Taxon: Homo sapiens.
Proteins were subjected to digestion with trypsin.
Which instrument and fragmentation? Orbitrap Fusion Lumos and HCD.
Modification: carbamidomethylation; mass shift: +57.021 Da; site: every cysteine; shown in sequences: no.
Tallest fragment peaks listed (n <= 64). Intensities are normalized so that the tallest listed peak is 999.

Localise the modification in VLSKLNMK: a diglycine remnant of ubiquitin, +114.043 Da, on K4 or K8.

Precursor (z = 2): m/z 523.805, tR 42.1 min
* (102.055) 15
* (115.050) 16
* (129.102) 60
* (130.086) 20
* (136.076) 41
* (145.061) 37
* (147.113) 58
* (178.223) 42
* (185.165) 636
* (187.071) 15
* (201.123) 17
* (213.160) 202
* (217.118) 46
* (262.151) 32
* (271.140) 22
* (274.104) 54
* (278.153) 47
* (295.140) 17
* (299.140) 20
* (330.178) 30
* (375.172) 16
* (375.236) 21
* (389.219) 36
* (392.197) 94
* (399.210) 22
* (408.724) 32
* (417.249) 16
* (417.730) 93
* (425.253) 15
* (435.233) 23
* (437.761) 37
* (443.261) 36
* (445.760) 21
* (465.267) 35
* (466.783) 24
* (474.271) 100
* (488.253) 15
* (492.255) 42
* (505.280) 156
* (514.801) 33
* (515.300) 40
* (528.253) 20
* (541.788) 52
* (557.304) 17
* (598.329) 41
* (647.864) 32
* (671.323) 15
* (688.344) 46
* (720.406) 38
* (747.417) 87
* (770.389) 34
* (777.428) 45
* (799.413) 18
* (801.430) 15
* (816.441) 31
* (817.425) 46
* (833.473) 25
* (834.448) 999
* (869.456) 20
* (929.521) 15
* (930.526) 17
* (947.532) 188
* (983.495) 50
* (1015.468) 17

site: K4 | peptide: VLSK[GG]LNMK. K4 accounts for y1 at 147.113, y2 at 278.153 and y4 at 505.280, which K8 cannot do.

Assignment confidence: confident, 99%
Matched peaks:
- y1-H2O, 129.10
- y1-NH3, 130.09
- y1, 147.11
- a2, 185.17
- int. LS, 201.12
- b2, 213.16
- y2, 278.15
- int. SK[GG], 330.18
- y3-NH3, 375.17
- y3, 392.20
- y6-H2O^2, 408.72
- y6^2, 417.73
- int. LSK[GG]-H2O, 425.25
- int. LSK[GG], 443.26
- y7-H2O^2, 465.27
- y7^2, 474.27
- y4-NH3, 488.25
- y4, 505.28
- precursor-H2O^2, 514.80
- precursor-H2O^2 M+1, 515.30
- int. SK[GG]LN, 557.30
- y5, 747.42
- y6-H2O, 816.44
- y6-NH3, 817.43
- y6, 834.45
- y7-H2O, 929.52
- y7-H2O M+1, 930.53
- y7, 947.53